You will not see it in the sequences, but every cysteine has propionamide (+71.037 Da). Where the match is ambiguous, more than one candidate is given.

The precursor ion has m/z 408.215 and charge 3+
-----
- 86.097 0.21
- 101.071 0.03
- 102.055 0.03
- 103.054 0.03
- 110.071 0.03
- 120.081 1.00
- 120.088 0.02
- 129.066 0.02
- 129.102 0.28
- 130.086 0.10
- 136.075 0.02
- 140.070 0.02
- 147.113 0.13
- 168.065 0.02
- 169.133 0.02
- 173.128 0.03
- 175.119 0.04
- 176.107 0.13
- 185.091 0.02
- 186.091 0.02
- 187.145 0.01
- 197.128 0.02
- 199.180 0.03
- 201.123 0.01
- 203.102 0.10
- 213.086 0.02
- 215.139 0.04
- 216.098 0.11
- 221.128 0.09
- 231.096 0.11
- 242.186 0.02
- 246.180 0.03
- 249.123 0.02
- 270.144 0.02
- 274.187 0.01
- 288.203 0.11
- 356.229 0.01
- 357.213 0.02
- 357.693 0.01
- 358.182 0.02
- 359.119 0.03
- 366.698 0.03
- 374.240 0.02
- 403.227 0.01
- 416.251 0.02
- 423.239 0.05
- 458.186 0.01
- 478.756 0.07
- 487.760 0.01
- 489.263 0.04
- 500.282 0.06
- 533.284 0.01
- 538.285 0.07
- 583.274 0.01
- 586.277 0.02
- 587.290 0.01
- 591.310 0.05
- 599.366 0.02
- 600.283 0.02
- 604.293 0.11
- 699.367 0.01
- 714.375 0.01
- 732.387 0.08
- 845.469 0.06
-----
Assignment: FTELKDDQVK (prob. 99%)
Molecular formula: C54H87N13O19
Share of listed intensity explained: 74%
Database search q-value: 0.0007
Protein: Hexokinase-1 (HK1, P19367)
Protein's organism: Homo sapiens
Measured neutral mass: 1221.623 Da
Termini: one end was not made by the enzyme
Identified fragments:
86.10 → imm. L/I
101.07 → imm. Q
102.06 → imm. E
120.08 → imm. F
129.10 → y1-H2O
130.09 → y1-NH3
147.11 → y1
203.10 → internal TE-CO
213.09 → internal TE-H2O
221.13 → a2
231.10 → internal TE
242.19 → internal LK
246.18 → y2
249.12 → b2
356.23 → y3-H2O
357.21 → y3-NH3
357.69 → y6-H2O^2
358.18 → y6-NH3^2
359.12 → internal DDQ
366.70 → y6^2
374.24 → y3
423.24 → y7^2
458.19 → internal DDQV
478.76 → y8-H2O^2
487.76 → y8^2
489.26 → y4
538.29 → y9^2
586.28 → y5-H2O
604.29 → y5
714.38 → y6-H2O
732.39 → y6
845.47 → y7

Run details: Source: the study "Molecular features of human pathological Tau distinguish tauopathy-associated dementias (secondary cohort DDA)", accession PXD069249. The specimen is from Homo sapiens. Conditions of this sample: material: brain tissue, Brodmann area 39; extract: sarkosyl-insoluble fraction; clinical group: corticobasal degeneration. Protein digestion was performed with trypsin. How were the spectra acquired? On Q Exactive HF, using HCD.